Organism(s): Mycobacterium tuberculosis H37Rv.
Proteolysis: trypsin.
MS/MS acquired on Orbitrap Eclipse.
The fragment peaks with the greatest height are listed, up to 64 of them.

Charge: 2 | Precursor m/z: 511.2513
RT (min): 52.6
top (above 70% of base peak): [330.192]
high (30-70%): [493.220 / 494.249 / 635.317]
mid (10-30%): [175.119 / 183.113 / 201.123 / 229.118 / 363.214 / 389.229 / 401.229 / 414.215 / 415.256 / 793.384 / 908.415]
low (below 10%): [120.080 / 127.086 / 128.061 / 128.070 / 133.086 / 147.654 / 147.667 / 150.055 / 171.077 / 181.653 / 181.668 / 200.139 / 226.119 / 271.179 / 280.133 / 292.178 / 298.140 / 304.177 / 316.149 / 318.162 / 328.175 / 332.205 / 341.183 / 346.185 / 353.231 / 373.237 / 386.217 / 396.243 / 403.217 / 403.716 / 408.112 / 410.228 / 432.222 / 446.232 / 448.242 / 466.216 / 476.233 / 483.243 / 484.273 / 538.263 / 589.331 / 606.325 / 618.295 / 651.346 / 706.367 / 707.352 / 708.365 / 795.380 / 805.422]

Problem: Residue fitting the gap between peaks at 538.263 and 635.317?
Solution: gap=97.054; residue=proline (P); residue mass=97.053

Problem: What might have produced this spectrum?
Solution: LDSAPFTDR, probability 0.99

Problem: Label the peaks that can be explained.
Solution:
- immonium F, 120.08
- y1, 175.12
- a2, 201.12
- b2, 229.12
- b3-H2O, 298.14
- b3, 316.15
- y5++, 318.16
- y4, 538.26
- y5-NH3, 618.30
- y5, 635.32
- y7, 793.38
- y8, 908.42

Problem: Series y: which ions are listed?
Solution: y1, y4, y5, y7 and y8.

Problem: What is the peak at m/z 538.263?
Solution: Identity of m/z 538.263: y4 - the last 4 residues (FTDR), charge 1+.

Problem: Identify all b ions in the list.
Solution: b2 and b3.

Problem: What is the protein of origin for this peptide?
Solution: NAD kinase (ppnK, P9WHV7), residues 284 to 292.